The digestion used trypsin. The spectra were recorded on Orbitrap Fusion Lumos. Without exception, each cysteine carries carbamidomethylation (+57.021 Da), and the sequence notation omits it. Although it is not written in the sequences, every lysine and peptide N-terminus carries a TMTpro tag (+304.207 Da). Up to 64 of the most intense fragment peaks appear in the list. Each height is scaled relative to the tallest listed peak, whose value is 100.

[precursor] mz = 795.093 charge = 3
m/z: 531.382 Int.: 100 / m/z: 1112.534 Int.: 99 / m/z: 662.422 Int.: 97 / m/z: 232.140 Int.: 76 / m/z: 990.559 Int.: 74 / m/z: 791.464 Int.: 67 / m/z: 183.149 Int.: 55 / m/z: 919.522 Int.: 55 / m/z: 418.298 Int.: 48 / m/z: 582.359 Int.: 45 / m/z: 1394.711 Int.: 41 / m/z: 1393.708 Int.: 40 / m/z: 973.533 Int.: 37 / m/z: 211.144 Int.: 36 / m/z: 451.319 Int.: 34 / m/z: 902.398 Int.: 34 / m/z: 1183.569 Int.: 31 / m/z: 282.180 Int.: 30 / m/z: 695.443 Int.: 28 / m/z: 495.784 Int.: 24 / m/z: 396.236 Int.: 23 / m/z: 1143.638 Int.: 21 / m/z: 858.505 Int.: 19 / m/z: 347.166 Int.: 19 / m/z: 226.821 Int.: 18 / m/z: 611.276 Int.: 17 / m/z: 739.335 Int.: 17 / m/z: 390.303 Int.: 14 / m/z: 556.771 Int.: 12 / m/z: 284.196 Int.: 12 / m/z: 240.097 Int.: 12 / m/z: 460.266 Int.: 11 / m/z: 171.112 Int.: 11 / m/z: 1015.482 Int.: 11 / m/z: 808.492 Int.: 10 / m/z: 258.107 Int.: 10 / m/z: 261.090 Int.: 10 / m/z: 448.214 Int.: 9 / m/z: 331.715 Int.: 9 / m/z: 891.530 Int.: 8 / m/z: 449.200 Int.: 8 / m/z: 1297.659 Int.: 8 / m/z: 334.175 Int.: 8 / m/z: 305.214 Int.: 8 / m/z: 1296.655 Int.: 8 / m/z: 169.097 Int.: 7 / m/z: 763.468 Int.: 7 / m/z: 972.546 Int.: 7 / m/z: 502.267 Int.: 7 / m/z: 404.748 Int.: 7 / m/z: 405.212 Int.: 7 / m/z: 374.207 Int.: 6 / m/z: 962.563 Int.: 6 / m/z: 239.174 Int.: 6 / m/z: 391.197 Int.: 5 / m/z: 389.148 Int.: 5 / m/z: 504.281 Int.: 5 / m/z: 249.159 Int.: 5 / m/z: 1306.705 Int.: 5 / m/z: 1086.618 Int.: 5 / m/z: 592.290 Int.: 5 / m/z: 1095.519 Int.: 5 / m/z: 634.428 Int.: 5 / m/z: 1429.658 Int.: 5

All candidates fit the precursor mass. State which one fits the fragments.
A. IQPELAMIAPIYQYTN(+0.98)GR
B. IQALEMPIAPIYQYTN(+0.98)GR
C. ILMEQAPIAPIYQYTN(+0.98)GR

Final answer: C, ILMEQAPIAPIYQYTN(+0.98)GR. Matched b and y ions by option: 13 for A, 15 for B and 19 for C.

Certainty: 0.99
Peaks accounted for: {"b2": 531.382, "y9": 1112.534, "b3": 662.422, "y2": 232.140, "b6": 990.559, "b4": 791.464, "internal-PI-CO": 183.149, "b5": 919.522, "b1": 418.298, "y12 M+1": 1394.711, "y12": 1393.708, "b6-NH3": 973.533, "internal-PI": 211.144, "y7": 902.398, "y10": 1183.569, "internal-API": 282.180, "y3": 347.166, "y5": 611.276, "y6": 739.335, "a1": 390.303, "y9++": 556.771, "internal-EQ-H2O": 240.097, "y8": 1015.482, "internal-EQ": 258.107, "internal-ME": 261.090, "y4": 448.214, "a5": 891.530, "y11 M+1": 1297.659, "tag ion": 305.214, "y11": 1296.655, "internal-AP": 169.097, "a4": 763.468, "b6-H2O": 972.546, "internal-PIYQ": 502.267, "internal-IYQ": 405.212, "internal-PIY": 374.207, "a6": 962.563, "internal-MEQ": 389.148, "y10++": 592.290, "a3": 634.428}